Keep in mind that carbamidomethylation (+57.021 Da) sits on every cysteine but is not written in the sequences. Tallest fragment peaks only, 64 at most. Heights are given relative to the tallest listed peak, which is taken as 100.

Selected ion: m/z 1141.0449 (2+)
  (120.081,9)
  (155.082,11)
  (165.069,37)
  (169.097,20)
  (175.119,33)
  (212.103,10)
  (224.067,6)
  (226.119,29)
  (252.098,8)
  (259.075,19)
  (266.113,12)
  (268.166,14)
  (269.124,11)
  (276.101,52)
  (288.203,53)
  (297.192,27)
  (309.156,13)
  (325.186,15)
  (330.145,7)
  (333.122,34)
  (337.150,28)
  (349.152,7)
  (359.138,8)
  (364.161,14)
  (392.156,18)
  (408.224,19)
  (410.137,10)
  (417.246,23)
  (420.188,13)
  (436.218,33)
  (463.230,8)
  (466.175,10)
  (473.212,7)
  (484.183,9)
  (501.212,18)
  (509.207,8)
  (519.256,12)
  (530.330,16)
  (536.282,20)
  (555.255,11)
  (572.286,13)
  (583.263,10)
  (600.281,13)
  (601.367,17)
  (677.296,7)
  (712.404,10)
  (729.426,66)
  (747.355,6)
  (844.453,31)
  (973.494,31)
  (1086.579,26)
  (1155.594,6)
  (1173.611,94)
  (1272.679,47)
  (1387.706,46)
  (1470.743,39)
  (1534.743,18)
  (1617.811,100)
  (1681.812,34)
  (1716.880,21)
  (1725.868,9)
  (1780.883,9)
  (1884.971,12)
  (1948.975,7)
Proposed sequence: M[Oxidation]QGPAVFM[Oxidation]DVSLEDQALELR (0.99)
Modifications: oxidation on M1 and oxidation on M8 | Monoisotopic mass: 2280.0766 Da | Intensity explained: 77% | Protein: Eukaryotic translation initiation factor 3 subunit M (LOC118263919, A0A2H1VD71) | Protein's organism: Spodoptera frugiperda
Annotation:
  (120.081,9) (F immonium)
  (155.082,11) (int. GP)
  (165.069,37) (n/a)
  (169.097,20) (int. PA)
  (175.119,33) (y1+)
  (212.103,10) (b2-CH4SO+)
  (224.067,6) (n/a)
  (226.119,29) (int. GPA)
  (252.098,8) (n/a)
  (259.075,19) (b2-NH3+)
  (266.113,12) (n/a)
  (268.166,14) (int. PAV)
  (269.124,11) (b3-CH4SO+)
  (276.101,52) (b2+)
  (288.203,53) (y2+)
  (297.192,27) (n/a)
  (309.156,13) (n/a)
  (325.186,15) (int. GPAV)
  (330.145,7) (n/a)
  (333.122,34) (b3+)
  (337.150,28) (n/a)
  (349.152,7) (n/a)
  (359.138,8) (n/a)
  (364.161,14) (n/a)
  (392.156,18) (n/a)
  (408.224,19) (n/a)
  (410.137,10) (int. FM[Oxidation]D)
  (417.246,23) (y3+)
  (420.188,13) (n/a)
  (436.218,33) (n/a)
  (463.230,8) (n/a)
  (466.175,10) (n/a)
  (473.212,7) (n/a)
  (484.183,9) (b5-NH3+)
  (501.212,18) (b5+)
  (509.207,8) (int. VFM[Oxidation]D)
  (519.256,12) (n/a)
  (530.330,16) (y4+)
  (536.282,20) (b6-CH4SO+)
  (555.255,11) (n/a)
  (572.286,13) (a6+)
  (583.263,10) (n/a)
  (600.281,13) (b6+)
  (601.367,17) (y5+)
  (677.296,7) (int. PAVFM[Oxidation]D)
  (712.404,10) (y6-NH3+)
  (729.426,66) (y6+)
  (747.355,6) (b7+)
  (844.453,31) (y7+)
  (973.494,31) (y8+)
  (1086.579,26) (y9+)
  (1155.594,6) (y10-H2O+)
  (1173.611,94) (y10+)
  (1272.679,47) (y11+)
  (1387.706,46) (y12+)
  (1470.743,39) (y13-CH4SO+)
  (1534.743,18) (y13+)
  (1617.811,100) (y14-CH4SO+)
  (1681.812,34) (y14+)
  (1716.880,21) (y15-CH4SO+)
  (1725.868,9) (n/a)
  (1780.883,9) (y15+)
  (1884.971,12) (y17-CH4SO+)
  (1948.975,7) (y17+)

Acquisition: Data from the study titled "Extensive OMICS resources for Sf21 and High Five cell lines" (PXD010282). Species in the dataset: Spodoptera frugiperda and Trichoplusia ni. Sample details: strain: Sf21; material: cells; extract: tryptic peptides, high pH reversed-phase prefractionated; method: MaxQuant Andromeda peak list, HCD FTMS. Digestion protease: trypsin. Note that fragments of known charge are reported as if singly charged.